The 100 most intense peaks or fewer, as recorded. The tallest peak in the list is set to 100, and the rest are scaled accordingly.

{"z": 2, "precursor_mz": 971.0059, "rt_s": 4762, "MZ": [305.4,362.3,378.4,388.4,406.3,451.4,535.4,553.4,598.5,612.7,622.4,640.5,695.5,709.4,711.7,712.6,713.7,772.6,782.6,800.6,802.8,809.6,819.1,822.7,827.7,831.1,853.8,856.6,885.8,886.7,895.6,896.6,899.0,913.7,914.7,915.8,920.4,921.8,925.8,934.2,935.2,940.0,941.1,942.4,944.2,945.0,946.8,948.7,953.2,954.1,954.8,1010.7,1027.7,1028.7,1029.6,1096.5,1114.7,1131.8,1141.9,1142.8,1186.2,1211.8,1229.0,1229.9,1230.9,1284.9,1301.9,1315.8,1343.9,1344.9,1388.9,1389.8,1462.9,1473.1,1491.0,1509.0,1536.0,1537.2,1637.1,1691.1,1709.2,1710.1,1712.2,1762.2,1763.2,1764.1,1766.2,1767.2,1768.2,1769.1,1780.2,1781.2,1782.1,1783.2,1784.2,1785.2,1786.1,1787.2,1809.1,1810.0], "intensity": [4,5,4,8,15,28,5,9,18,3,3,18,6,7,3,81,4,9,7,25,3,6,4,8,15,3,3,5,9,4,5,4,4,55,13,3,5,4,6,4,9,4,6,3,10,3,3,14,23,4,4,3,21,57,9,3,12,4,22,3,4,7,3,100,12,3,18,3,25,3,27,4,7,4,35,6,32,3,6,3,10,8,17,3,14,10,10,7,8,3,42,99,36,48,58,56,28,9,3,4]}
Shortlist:
- (+304.21)-TFSC(+57.02)LGGSDNFK(+304.21): 0.99
Mods: a TMTpro tag on the N-terminus, carbamidomethylation on C4 and a TMTpro tag on K12
Measured neutral mass: 1939.997 Da
Matched peaks:
y1+: 451.4
y2+: 598.5
y3+: 712.6
y4+: 827.7
y7+: 1028.7
y8+: 1141.9
y9+: 1301.9
y10+: 1388.9
y11+: 1536.0
b1+: 406.3
b2+: 553.4
b3+: 640.5
b4+: 800.6
b5+: 913.7
b7+: 1027.7
b8+: 1114.7
b9+: 1229.9
b10+: 1343.9
b11+: 1491.0
y4-H2O+: 809.6
y9-NH3+: 1284.9
b4-H2O+: 782.6
b5-H2O+: 895.6
b9-H2O+: 1211.8
a1+: 378.4
a3+: 612.7
a4+: 772.6
a5+: 885.8
a10+: 1315.8
a11+: 1462.9
y3+ iso1: 713.7
y7+ iso1: 1029.6
y8+ iso1: 1142.8
b9+ iso1: 1230.9
b10+ iso1: 1344.9
y10+ iso1: 1389.8
y11+ iso1: 1537.2

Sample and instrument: Sample: Homo sapiens. Proteome integral solubility alteration (PISA) thermal stability assays were used to find proteins whose thermostability changes with calcium, across human cell lysate, yeast lysate and mouse mitochondria. In these runs, HEK293T lysates treated with EGTA, calcium, magnesium or calcium plus magnesium were heated over a 42-62 °C gradient, and the soluble fractions were TMTpro-multiplexed and fractionated. Sample conditions: strain: HEK293T; material: cell lysate, soluble fraction after heating; treatment: thermal gradient 42-62 °C (PISA). The protease here was trypsin. Instrument and fragmentation method: Orbitrap Eclipse, CID. Low-resolution MS/MS; allow 0.5 m/z on fragment masses.